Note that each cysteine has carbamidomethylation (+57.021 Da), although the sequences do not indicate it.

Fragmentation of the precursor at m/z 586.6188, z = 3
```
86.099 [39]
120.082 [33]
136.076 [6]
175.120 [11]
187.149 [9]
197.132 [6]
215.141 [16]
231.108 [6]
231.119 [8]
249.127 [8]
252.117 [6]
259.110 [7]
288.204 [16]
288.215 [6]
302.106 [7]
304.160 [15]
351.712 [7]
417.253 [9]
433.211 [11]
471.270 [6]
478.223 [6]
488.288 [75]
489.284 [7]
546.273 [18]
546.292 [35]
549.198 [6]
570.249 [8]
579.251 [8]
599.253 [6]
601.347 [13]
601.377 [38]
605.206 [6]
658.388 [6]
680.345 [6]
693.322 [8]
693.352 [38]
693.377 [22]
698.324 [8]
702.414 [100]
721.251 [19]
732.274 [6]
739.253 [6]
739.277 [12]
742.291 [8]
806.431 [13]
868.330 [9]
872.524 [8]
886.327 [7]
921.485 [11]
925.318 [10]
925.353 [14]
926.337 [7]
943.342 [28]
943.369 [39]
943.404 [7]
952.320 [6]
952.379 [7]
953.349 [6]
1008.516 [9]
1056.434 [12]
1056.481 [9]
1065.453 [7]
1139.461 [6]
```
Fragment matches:
175.120 y1
288.204 y2
417.253 y3
488.288 y4
601.377 y5
702.414 y6
351.712 y6++
872.524 y8
739.253 b7
886.327 b8
943.342 b9
1056.434 b10
579.251 b11++
549.198 b5-H2O
721.251 b7-H2O
868.330 b8-H2O
925.353 b9-H2O
926.337 b9-NH3
1139.461 b11-H2O
570.249 b11-H2O++
215.141 IT internal
433.211 DFGI internal
86.099 imm(L/I)
120.082 imm(F)
Best candidate: EANHDGDFGITLAELR, probability 99%
Modified residues: none | Precursor error: -2.0 ppm | Explained intensity: 54% | Cleavages seen: 9 of 15 | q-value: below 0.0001 | From protein: Plasma membrane calcium-transporting ATPase 1 (ATP2B1, P20020) | Neutral mass: 1756.835 Da | Order not shown by the fragments: E1-D7

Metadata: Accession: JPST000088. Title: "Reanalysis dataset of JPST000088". Biological source: Homo sapiens. Cleaved with trypsin. Instrument: TripleTOF 5600.